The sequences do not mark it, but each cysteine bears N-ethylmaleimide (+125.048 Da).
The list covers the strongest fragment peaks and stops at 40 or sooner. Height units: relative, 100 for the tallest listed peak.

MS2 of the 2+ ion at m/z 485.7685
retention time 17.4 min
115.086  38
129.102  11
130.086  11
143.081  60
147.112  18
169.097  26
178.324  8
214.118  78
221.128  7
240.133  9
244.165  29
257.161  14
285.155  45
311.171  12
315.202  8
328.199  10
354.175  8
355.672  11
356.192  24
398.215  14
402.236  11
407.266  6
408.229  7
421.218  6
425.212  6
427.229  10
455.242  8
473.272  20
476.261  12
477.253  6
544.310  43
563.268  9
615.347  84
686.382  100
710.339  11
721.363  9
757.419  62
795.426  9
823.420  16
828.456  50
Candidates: {"AAAAAAAASAPK": 0.99}
Chemical formula: C41H71N13O14; Theoretical neutral mass: 969.5243 Da; Share of listed intensity explained: 82%; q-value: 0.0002; From protein: Eukaryotic translation initiation factor 3 subunit C (NIP1, A0A2T0AEI7); Residues: 158-169; Order taken from the database: none
Interpreted peaks: y1 147.11, y2 244.17, y3 315.20, y4 402.24, y5 473.27, y6 544.31, y7 615.35, y8 686.38, y9 757.42, y10 828.46, b2 143.08, b3 214.12, b4 285.16, b5 356.19, b6 427.23, y1-18 129.10, y1-17 130.09, a2 115.09, a4 257.16, a5 328.20, parent-17^2 477.25, int(AP) 169.10

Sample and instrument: The study's record names Yarrowia lipolytica and Rhodotorula toruloides. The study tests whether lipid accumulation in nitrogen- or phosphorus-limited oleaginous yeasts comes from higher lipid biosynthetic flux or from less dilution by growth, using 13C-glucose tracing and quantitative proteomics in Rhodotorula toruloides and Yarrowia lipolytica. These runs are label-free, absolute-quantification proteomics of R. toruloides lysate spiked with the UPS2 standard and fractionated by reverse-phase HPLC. Experimental condition: strain: IFO0880; material: cells; method: label-free data-dependent acquisition, Orbitrap Fusion Lumos. Protease: trypsin. MS/MS fragmentation: HCD.